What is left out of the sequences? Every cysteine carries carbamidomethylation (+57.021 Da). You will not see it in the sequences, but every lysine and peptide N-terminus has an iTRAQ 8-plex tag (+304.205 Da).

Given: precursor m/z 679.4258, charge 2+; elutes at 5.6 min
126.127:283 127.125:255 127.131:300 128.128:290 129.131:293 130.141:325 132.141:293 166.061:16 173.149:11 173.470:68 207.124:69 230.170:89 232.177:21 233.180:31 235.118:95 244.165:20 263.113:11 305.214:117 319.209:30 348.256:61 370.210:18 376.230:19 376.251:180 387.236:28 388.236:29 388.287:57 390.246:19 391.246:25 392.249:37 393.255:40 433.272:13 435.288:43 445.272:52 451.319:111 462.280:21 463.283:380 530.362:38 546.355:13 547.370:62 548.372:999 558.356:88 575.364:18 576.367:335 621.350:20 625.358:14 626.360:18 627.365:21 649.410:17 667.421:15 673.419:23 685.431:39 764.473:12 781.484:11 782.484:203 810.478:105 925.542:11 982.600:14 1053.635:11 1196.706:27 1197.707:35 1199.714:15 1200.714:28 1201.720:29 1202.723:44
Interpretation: ASLPHPK
Match confidence: 0.99
Molecular formula: C48[13C]14H104N16[15N]2O15
Theoretical neutral mass: 1356.8339 Da
Error: +2.3 ppm
Explained intensity: 49%
Bond coverage: 6 of 6
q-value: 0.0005
Protein match: Large ribosomal subunit protein eL32 (RPL32, P38061)
Residues: 2-8
Neutral mass: 1356.837 Da
Ion assignments: internal PH-CO = 207.124; internal PH = 235.118; intact tag = 305.214; a1 = 348.256; b1 = 376.251; a2 = 435.288; b2-H2O = 445.272; y1 = 451.319; b2 = 463.283; y2-H2O = 530.362; y2 = 548.372; b3-H2O = 558.356; b3 = 576.367; y3-H2O = 667.421; b4 = 673.419; y3 = 685.431; y4-H2O = 764.473; y4 = 782.484; b5 = 810.478; y6 = 982.600

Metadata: Derived from Saccharomyces cerevisiae. The digesting enzyme was trypsin. Precursors were fragmented using HCD.